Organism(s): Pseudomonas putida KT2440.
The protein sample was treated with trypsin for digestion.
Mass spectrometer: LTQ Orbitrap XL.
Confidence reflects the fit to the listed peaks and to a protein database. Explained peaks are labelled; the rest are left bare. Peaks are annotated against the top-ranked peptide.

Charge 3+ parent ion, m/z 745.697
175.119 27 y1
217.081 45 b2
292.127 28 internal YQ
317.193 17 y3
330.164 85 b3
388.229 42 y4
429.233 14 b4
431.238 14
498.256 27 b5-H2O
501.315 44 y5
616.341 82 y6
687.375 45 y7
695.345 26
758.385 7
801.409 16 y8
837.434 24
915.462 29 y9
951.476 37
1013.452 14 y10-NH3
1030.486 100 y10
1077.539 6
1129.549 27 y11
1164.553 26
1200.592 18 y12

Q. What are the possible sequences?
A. TDLVSVYQEAVDNNADLAAAR (very strong, 99%)

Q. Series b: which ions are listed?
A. b2, b3 and b4.

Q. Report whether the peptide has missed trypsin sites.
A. There are none.

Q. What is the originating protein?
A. Outer membrane efflux protein (PP_4923, Q88DA4), residues 30 to 50.

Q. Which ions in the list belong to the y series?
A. y1, y3, y4, y5, y6, y7, y8, y9, y10, y11 and y12.